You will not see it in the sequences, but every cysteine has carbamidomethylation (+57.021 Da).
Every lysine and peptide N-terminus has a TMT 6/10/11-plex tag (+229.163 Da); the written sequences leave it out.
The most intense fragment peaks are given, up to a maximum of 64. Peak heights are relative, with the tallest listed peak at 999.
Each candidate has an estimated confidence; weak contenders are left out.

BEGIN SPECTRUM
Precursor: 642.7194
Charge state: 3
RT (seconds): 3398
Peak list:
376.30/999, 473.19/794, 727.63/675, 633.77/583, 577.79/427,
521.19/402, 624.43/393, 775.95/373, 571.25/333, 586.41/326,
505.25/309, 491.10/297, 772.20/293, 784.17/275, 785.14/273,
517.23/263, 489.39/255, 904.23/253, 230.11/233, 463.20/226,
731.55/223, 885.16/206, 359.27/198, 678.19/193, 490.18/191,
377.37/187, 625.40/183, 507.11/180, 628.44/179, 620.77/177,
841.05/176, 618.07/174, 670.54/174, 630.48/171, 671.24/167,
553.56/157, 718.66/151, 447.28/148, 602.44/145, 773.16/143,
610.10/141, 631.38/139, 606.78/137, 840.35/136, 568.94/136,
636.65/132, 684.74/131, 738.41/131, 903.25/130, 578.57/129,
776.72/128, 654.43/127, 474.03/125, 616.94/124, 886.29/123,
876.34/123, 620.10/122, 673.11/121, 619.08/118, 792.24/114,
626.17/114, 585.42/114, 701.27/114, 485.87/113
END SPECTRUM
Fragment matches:
- y(1), 376.30
- y(2), 473.19
- y(3), 586.41
- y(4), 772.20
- b(3), 571.25
- b(7)++, 521.19
- b(8)++, 577.79
- b(10)++, 727.63
- b(11)++, 775.95
- y(1) M+1, 377.37
- y(2) M+1, 474.03
- y(4) M+1, 773.16
Plausible peptides: {"MPLYGLHLWLPK": 0.98}
Bonds covered: 6 of 11
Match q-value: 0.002
Organism: Homo sapiens
Precursor neutral mass: 1925.136 Da

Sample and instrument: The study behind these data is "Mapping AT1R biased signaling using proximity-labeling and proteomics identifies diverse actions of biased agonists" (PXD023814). Sample species: Homo sapiens. Recorded for this sample: material: cells (streptavidin-enriched proximity-labeled proteins); genotype: doxycycline-inducible AT1R-APEX overexpression; extract: biotin-streptavidin enrichment; method: TMT multiplexed labeling, Orbitrap. The digest was prepared with trypsin. MS/MS fragmentation: CID. Fragment m/z values are accurate only to about 0.5.